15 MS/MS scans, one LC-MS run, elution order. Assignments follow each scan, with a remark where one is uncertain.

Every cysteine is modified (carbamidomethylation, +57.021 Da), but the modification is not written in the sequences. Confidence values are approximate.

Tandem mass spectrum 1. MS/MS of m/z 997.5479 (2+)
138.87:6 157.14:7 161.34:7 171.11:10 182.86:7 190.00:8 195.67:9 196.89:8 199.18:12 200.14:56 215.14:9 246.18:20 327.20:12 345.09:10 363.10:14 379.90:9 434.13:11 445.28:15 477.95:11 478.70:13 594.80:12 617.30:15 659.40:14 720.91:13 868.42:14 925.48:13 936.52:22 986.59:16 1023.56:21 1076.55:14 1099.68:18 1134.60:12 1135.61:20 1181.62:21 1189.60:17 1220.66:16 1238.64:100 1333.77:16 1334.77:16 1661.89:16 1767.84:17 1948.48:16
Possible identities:
1) GIYPTESFIDIVTLAQVK: 0.90
Calculated monoisotopic mass: 1993.0772 Da
Interpreted peaks: b2 (171.11), y2 (246.18), y4 (445.28), y6 (659.40), y9 (986.59), y10 (1099.68), y12 (1333.77), y12 13C (1334.77)

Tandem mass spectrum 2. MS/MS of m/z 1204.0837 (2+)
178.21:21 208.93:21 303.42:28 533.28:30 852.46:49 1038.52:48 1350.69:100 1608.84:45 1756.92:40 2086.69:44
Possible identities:
1) SVDM[+15.9949]GFFSGIQLAGETFQSTLR: 0.60
2) something unlisted: 0.40
Interpreted peaks: y7 (852.46), y9 (1038.52), y12 (1350.69)

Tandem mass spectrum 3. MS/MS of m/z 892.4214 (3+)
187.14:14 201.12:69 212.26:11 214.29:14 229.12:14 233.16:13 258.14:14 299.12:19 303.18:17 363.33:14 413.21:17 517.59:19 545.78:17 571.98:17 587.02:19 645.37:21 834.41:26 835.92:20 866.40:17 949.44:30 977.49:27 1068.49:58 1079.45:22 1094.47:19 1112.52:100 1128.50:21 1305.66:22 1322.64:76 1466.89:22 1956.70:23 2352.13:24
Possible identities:
1) ITNEMFIQM[+15.9949]TQPIYDSLMNVDR: 0.40
2) ITNEM[+15.9949]FIQMTQPIYDSLMNVDR: 0.20
3) something unlisted: 0.40
The doubt is over which residue is modified.
Interpreted peaks, taking the likeliest candidate: a2 (187.14), y7 (834.41), y8 (949.44), b8 (977.49), y9 (1112.52), y11 (1322.64)

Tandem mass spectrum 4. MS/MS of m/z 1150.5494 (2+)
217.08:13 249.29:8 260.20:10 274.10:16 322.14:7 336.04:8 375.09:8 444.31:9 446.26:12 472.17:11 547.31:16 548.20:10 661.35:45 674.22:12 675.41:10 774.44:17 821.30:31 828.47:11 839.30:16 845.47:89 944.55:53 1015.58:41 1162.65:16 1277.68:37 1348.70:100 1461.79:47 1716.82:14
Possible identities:
1) SGESEDSFIADFAVALNTGEIK: 0.99
Calculated monoisotopic mass: 2299.0856 Da
Interpreted peaks: ES internal (217.08), y2 (260.20), b3 (274.10), y4 (446.26), b5-H2O (472.17), y5 (547.31), y6 (661.35), b7-H2O (674.22), y7 (774.44), b8-H2O (821.30), b8 (839.30), y8 (845.47), y9 (944.55), y10 (1015.58), y11 (1162.65), y12 (1277.68), y13 (1348.70), y14 (1461.79)

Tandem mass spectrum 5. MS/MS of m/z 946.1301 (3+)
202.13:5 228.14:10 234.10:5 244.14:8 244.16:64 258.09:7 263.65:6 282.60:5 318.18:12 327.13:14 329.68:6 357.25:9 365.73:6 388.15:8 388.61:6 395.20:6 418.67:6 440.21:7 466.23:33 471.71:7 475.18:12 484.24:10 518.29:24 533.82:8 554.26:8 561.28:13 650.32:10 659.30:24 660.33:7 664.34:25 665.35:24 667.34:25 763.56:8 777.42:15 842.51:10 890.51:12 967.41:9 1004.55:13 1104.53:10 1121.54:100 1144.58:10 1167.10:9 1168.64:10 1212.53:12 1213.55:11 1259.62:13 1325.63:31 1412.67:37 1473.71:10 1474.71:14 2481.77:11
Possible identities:
1) INPNDLPDFDALVSGFPCQAFSINGK: 0.90
Calculated monoisotopic mass: 2835.3538 Da
Interpreted peaks: b2 (228.14), PC internal (258.09), y3 (318.18), PND internal (327.13), PNDL internal (440.21), PDFD internal (475.18), y5 (518.29), b5 (554.26), y10²⁺ (561.28), b6-NH3 (650.32), PDFDAL internal (659.30), y6 (665.35), b6 (667.34), y10-NH3 (1104.53), y10 (1121.54), b11 (1212.53), b12 (1325.63), y13 (1412.67)
Probably mixed in: GGHIDLAILGGMEVSQNGDLANWMIPK, charge 3, m/z 946.14; its peaks: y2 (244.16), y3 (357.25), b7 (664.34), b8 (777.42), b9 (890.51), b11 (1004.55), y10 (1144.58)

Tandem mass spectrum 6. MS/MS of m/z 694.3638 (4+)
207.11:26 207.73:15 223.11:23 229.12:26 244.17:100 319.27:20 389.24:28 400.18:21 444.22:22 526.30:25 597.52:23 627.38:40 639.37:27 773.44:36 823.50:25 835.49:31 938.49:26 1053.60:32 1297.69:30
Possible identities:
1) VNGEIVSFSFGEVLNEETALIHIEK: 0.90
Calculated monoisotopic mass: 2773.4174 Da
Interpreted peaks: y3 (389.24), b4 (400.18), y4 (526.30), y5 (639.37), y7 (823.50), y9 (1053.60)

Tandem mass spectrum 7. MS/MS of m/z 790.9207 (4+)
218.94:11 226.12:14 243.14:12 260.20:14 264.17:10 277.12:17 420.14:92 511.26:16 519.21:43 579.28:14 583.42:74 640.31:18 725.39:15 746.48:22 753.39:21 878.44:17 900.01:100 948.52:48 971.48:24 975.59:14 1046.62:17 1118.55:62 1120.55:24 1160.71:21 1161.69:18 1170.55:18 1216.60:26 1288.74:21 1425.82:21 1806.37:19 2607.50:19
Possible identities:
1) NKPLSTTDGGFMLPLYHELATQYPLLLK: 0.90
Calculated monoisotopic mass: 3159.6678 Da
Interpreted peaks: b2-NH3 (226.12), b2 (243.14), y2 (260.20), PLYH internal (511.26), y5 (583.42), PLYHE internal (640.31), b7-NH3 (725.39), y6 (746.48), PLYHEL internal (753.39), y15²⁺ (900.01), b10 (971.48), y8 (975.59), y9 (1046.62), b11 (1118.55), y11 (1288.74), y12 (1425.82)

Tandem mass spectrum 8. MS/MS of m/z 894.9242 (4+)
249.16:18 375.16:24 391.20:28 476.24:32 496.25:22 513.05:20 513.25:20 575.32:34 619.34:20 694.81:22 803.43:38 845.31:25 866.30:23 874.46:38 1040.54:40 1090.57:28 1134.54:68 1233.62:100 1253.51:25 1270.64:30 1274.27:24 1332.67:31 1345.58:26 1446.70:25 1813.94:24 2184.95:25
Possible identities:
1) YDPSHPDANAQGYVAYPNVNAVVEMADLVEATR: 0.90
Calculated monoisotopic mass: 3575.6627 Da
Interpreted peaks: YPN internal (375.16), y4 (476.24), PNVNA internal (496.25), y5 (575.32), y7 (803.43), y8 (874.46), y10 (1134.54), y11 (1233.62), b12 (1253.51), y12 (1332.67)

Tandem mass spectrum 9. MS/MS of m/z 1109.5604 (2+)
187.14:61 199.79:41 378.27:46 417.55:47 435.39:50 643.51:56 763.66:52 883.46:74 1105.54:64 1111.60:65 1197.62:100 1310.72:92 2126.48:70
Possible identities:
1) EEEPYFLISNLPYYIATR: 0.60
2) something unlisted: 0.40
Interpreted peaks: y7 (883.46), y10 (1197.62), y11 (1310.72)

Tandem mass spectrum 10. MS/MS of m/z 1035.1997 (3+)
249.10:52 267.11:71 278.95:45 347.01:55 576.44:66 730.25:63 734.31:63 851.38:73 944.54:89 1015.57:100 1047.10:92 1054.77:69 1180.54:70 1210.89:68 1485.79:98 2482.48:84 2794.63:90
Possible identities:
1) EHNELEVIDTPLEVDLEIAHLAYIEAK: 0.60
2) something unlisted: 0.40
Interpreted peaks: b2-H2O (249.10), b2 (267.11), b6-H2O (734.31), b7 (851.38), y8 (944.54), y9 (1015.57), b10 (1180.54), y13 (1485.79)

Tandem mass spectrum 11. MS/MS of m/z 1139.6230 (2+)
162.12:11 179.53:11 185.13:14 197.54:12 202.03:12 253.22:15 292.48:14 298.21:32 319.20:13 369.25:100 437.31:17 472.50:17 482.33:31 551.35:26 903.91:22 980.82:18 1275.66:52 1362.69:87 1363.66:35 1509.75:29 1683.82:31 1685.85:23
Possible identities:
1) IALAILSSFSPNEFENIIATK: 0.90
Calculated monoisotopic mass: 2277.2256 Da
Interpreted peaks: b2 (185.13), b3 (298.21), y3 (319.20), b4 (369.25), b5 (482.33), y11 (1275.66), y12 (1362.69), y13 (1509.75), y15 (1683.82)

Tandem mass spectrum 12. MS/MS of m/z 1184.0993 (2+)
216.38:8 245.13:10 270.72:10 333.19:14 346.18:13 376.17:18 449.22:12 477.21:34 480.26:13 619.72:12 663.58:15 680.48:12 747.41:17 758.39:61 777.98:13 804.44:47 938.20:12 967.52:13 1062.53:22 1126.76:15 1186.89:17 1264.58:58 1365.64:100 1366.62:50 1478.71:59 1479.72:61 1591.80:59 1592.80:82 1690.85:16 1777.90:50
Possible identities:
1) TPFMLSVLLTSDEEGPGIFGTR: 0.99
Calculated monoisotopic mass: 2366.1828 Da
Interpreted peaks: PF internal (245.13), y3 (333.19), b3 (346.18), PFM internal (376.17), a4 (449.22), b4 (477.21), y4 (480.26), y7 (747.41), b7-H2O (758.39), y8 (804.44), y10 (1062.53), y12 (1264.58), y13 (1365.64), y14 (1478.71), y14 13C (1479.72), y15 (1591.80), y15 13C (1592.80), y16 (1690.85), y17 (1777.90)

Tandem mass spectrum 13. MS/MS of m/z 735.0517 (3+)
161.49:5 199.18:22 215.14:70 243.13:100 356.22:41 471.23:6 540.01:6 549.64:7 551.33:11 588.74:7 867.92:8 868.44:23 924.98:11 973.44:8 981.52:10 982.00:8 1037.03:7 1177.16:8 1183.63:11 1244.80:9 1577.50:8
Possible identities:
1) IELIGNENHGLYLADQYIK: 0.90
Calculated monoisotopic mass: 2202.1321 Da
Interpreted peaks: a2 (215.14), b2 (243.13), b3 (356.22), y4 (551.33), y15²⁺ (867.92), y18-NH3²⁺ (1037.03), y10 (1183.63)

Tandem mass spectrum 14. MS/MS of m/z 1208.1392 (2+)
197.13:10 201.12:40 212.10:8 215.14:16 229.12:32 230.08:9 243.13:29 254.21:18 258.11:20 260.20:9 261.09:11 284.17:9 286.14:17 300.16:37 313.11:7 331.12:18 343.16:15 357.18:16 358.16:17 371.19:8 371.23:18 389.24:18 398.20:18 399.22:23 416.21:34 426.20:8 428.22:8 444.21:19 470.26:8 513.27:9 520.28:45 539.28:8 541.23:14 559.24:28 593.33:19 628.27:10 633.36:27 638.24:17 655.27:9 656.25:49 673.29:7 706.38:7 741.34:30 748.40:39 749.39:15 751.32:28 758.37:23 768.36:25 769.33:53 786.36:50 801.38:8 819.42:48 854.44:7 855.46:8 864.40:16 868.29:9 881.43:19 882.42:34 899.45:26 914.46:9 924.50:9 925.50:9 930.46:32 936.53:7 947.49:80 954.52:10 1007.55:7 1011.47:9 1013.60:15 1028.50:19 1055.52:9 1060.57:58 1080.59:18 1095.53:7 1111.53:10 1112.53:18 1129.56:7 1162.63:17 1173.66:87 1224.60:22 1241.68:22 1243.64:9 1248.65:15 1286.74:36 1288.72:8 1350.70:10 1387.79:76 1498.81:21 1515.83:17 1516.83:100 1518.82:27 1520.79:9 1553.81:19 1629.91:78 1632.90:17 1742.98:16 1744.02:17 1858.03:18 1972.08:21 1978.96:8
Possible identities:
1) TGDGIDNLLETILIQADIMELK: 0.99
Calculated monoisotopic mass: 2414.2614 Da
Interpreted peaks: TI-H2O internal (197.13), ID-CO internal (201.12), TI internal (215.14), ID internal (229.12), DN internal (230.08), LE internal (243.13), y2 (260.20), ME internal (261.09), DGI internal (286.14), ADI internal (300.16), b4-H2O (313.11), b4 (331.12), IDN internal (343.16), y3-H2O (371.23), y3 (389.24), a5 (416.21), b5-H2O (426.20), IQAD internal (428.22), b5 (444.21), NLLE internal (470.26), y4 (520.28), b6-H2O (541.23), b6 (559.24), y5 (633.36), b7-H2O (655.27), b7-NH3 (656.25), b7 (673.29), y6 (748.40), a8 (758.37), b8-H2O (768.36), b8-NH3 (769.33), b8 (786.36), y7 (819.42), b9-H2O (881.43), b9-NH3 (882.42), b9 (899.45), y8-NH3 (930.46), y8 (947.49), b10-NH3 (1011.47), b10 (1028.50), y9 (1060.57), b11-H2O (1111.53), y10 (1173.66), b12-H2O (1224.60), y11 (1286.74), y12 (1387.79), y13-H2O (1498.81), y13 (1516.83), y14 (1629.91), y15 (1742.98), y17 (1972.08)

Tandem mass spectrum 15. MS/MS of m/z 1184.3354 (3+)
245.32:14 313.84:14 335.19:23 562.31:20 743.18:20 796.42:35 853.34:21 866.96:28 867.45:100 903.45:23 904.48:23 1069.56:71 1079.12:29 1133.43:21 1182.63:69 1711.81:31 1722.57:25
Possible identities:
1) KVESM[+15.9949]NVVPFIDIMLVLLVIVLTTASFVQTSK: 0.85
2) something unlisted: 0.15
Calculated monoisotopic mass: 3549.9806 Da
Interpreted peaks: y3 (335.19), y5 (562.31), y7 (796.42), b15²⁺ (866.96), y8 (867.45), b8 (903.45), y10 (1069.56), b19²⁺ (1079.12), y11 (1182.63)

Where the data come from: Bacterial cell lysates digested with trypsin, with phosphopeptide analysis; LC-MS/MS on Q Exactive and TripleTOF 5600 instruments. Experimental condition: organism: Helicobacter pylori. enzyme=trypsin.